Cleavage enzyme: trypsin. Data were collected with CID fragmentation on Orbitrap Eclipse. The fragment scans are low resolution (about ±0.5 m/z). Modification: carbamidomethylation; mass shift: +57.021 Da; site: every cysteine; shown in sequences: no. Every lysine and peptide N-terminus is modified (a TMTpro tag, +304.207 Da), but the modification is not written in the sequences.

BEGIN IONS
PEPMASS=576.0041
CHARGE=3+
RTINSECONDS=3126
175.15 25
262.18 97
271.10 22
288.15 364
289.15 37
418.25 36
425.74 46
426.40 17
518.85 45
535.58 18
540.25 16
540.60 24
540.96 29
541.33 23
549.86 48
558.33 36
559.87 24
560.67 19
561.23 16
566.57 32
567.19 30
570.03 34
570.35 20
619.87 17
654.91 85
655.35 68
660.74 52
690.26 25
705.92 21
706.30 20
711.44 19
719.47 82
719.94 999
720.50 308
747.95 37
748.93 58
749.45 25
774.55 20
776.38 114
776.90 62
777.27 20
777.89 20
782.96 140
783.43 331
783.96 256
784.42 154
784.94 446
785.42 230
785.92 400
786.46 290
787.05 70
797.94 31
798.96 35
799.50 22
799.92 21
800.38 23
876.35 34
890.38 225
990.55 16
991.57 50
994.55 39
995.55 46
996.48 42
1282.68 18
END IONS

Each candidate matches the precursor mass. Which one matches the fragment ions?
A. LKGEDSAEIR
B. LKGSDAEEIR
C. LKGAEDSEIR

A: LKGEDSAEIR.

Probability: 99%
Fragment matches: 175.15 (y1), 288.15 (y2), 690.26 (y6), 876.35 (y8), 654.91 (y9++), 418.25 (b1), 518.85 (b4++), 719.94 (b8++), 776.38 (b9++), 271.10 (y2-NH3), 558.33 (y5-NH3)